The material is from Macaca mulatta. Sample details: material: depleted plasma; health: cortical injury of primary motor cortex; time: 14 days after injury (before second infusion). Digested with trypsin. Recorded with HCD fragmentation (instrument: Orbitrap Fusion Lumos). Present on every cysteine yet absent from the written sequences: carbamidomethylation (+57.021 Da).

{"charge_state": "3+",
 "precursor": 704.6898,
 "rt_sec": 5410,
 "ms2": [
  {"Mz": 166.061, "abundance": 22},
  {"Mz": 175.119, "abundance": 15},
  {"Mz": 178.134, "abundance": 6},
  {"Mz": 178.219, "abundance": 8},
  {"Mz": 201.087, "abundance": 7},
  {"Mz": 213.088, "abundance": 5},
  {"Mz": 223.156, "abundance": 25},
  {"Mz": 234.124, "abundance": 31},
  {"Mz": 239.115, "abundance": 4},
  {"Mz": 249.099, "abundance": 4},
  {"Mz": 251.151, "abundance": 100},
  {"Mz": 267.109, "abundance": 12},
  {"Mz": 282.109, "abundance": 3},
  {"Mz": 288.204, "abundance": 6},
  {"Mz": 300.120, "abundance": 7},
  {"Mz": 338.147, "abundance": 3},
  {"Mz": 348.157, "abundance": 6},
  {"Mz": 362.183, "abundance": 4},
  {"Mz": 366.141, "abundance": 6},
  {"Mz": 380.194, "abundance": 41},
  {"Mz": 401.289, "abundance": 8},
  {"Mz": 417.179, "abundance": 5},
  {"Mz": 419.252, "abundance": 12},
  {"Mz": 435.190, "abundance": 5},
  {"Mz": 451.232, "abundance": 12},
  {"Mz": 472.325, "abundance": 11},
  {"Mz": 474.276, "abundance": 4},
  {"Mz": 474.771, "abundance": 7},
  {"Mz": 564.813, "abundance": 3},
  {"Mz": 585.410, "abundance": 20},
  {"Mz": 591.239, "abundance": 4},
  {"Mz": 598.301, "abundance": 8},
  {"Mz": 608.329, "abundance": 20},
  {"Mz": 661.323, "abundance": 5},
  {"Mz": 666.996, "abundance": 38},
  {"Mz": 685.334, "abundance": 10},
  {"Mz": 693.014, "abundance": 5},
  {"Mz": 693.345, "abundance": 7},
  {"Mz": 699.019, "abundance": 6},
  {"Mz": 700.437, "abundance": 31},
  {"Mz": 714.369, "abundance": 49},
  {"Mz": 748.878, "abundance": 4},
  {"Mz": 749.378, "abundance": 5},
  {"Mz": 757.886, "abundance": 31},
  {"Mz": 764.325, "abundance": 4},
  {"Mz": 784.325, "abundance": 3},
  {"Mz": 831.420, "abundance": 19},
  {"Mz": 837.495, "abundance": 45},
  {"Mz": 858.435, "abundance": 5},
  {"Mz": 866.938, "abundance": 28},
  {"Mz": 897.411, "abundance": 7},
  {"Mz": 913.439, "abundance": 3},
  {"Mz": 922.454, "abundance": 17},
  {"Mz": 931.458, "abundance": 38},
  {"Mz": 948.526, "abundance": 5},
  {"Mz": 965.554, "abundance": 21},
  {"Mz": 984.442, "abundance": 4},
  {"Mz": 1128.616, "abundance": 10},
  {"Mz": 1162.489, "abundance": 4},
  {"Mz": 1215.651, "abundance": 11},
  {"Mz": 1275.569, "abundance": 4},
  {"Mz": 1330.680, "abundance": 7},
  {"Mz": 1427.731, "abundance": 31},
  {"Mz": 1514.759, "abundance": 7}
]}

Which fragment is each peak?
251.151 is b(2) | 714.369 is y(12)++ | 837.495 is y(7) | 380.194 is b(3) | 931.458 is y(16)++ | 666.996 is y(17)+++ | 700.437 is y(6) | 1427.731 is y(12) | 757.886 is y(13)++ | 866.938 is y(15)++ | 223.156 is a(2) | 965.554 is y(8) | 585.410 is y(5) | 608.329 is y(10)++ | 831.420 is y(14)++ | 922.454 is y(16)-H2O++ | 175.119 is y(1) | 451.232 is b(4) | 267.109 is int. HE | 419.252 is y(7)++ | 1215.651 is y(10) | 472.325 is y(4) | 1128.616 is y(9) | 685.334 is b(6) | 598.301 is b(5) | 401.289 is y(3) | 1514.759 is y(13) | 300.120 is int. SPD | 1330.680 is y(11) | 474.771 is y(8)-NH3++ | 201.087 is int. EA | 897.411 is b(8) | 348.157 is int. EAF | 699.019 is precursor-NH3+++ | 288.204 is y(2) | 213.088 is int. PD | 435.190 is int. EAFS | 948.526 is y(8)-NH3 | 749.378 is y(13)-NH3++ | 984.442 is b(9) | 474.276 is y(8)-H2O++ | 249.099 is int. HE-H2O | 1275.569 is b(11) | 362.183 is b(3)-H2O | 748.878 is y(13)-H2O++ | 591.239 is int. PDSYQ | 239.115 is int. HE-CO | 764.325 is b(13)++ | 564.813 is y(9)++ | 338.147 is int. HEA | 282.109 is int. SPD-H2O

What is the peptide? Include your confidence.
LHEAFSPDSYQHDLALLR
Match confidence: 99%